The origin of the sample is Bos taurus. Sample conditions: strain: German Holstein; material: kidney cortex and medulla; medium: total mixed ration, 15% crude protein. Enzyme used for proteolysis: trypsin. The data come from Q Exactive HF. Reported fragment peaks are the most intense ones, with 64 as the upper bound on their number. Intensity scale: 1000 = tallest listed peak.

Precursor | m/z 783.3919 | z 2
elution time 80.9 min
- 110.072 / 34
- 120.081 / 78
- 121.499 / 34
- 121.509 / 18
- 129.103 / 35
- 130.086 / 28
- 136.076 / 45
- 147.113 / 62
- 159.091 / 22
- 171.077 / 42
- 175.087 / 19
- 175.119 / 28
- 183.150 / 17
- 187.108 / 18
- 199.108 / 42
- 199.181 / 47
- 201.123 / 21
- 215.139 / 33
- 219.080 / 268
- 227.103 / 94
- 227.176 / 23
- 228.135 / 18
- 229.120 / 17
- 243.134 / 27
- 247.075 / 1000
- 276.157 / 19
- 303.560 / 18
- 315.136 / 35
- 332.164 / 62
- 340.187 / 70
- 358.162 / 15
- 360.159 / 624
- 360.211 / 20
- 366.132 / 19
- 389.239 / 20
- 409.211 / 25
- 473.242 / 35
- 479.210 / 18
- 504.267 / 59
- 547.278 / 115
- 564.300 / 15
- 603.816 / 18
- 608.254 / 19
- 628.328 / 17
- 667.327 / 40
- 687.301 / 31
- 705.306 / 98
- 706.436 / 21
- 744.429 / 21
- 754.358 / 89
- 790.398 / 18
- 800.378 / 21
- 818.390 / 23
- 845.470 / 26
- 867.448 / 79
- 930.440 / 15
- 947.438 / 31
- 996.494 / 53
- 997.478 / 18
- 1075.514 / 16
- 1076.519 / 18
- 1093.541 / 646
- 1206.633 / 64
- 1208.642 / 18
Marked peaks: 129.103 (y1-H2O), 130.086 (y1-NH3), 136.076 (imm(Y)), 147.113 (y1), 199.108 (internal PE-CO), 199.181 (internal II-CO), 201.123 (internal LS), 215.139 (internal EL-CO), 219.080 (a2), 227.103 (internal PE), 227.176 (internal II), 229.120 (internal DL), 243.134 (internal EL), 247.075 (b2), 276.157 (y2), 332.164 (a3), 340.187 (internal IPE), 358.162 (internal DLE), 360.159 (b3), 366.132 (internal SYD), 389.239 (y3), 473.242 (b4), 504.267 (y4), 547.278 (y9^2+), 603.816 (y10^2+), 667.327 (y5), 705.306 (internal PELSYD), 754.358 (y6), 867.448 (y7), 996.494 (y8), 1076.519 (y9-NH3), 1093.541 (y9), 1206.633 (y10)
Peptide call: DMIIPELSYDLEK - confident
Chemical formula: C70H112N14O24S; Calculated mass: 1564.7695 Da; Mass error: -0.1 ppm; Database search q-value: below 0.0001; Organism: Bos taurus